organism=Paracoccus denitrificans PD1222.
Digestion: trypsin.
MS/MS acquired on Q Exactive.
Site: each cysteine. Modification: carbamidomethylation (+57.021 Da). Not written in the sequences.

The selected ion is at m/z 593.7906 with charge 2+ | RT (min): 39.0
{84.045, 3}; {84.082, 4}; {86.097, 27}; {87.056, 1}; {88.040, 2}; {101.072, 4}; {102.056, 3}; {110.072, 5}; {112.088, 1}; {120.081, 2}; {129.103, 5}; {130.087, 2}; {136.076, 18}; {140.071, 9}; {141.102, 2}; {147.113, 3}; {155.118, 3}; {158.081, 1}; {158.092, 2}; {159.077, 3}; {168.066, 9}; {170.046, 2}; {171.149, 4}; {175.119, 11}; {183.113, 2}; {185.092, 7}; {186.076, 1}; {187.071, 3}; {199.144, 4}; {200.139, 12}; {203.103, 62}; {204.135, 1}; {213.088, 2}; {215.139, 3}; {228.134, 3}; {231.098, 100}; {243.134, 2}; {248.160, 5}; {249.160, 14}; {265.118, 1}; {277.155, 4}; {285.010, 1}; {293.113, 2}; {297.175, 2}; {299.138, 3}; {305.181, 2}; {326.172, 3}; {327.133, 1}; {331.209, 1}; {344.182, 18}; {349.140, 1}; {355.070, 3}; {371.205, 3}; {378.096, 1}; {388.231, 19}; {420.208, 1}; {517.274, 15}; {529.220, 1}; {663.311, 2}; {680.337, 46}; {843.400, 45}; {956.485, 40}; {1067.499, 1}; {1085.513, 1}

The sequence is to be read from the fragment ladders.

From precursor m/z 593.7906 and charge 2+, the neutral mass comes to 1185.567 Da.

Take water plus a proton (19.018) as the start and read the y series from the C-terminus:
y1 175.119: +156.101 = R
y 331.209: +156.090 = a gap (could be R, or G + V, in either order)
y 388.231: +57.022 = G
y 517.274: +129.043 = E
y 680.337: +163.063 = Y
y 843.400: +163.063 = Y
y 956.485: +113.085 = L/I
Between the last y ion and the whole peptide (MH+): 230.09 = a gap (could be E + T, or M + V, in either order)

The b series goes from the N-terminus, and its starting value is a proton (1.007):
b2 231.098: +230.091 = a gap (could be E + T, or M + V, in either order)
b3 344.182: +113.084 = L/I

Together the steps give [gap 230.091]LYYEG[gap 156.090]R, with each open stretch written as its mass. Read L as L or I.

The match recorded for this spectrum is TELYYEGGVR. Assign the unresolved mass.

- TE: calculated 230.090, observed 230.091
- GV: calculated 156.090, observed 156.090
Peptide mass: 1185.567 Da (calculated).

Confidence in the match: 99%
Assignments: Imm-E-H2O at 84.045, Imm-L/I at 86.097, Imm-E at 102.056, Imm-R-NH3 at 112.088, Imm-Y at 136.076, y1-NH3 at 158.092, int. EG-CO at 159.077, y1 at 175.119, int. EG at 187.071, a2 at 203.103, b2-H2O at 213.088, int. EL-CO at 215.139, b2 at 231.098, int. EL at 243.134, int. LY-CO at 249.160, int. YE-CO at 265.118, int. LY at 277.155, int. YE at 293.113, int. YY-CO at 299.138, b3-H2O at 326.172, int. YY at 327.133, y3 at 331.209, b3 at 344.182, y4-NH3 at 371.205, y4 at 388.231, y5 at 517.274, y6-NH3 at 663.311, y6 at 680.337, y7 at 843.400, y8 at 956.485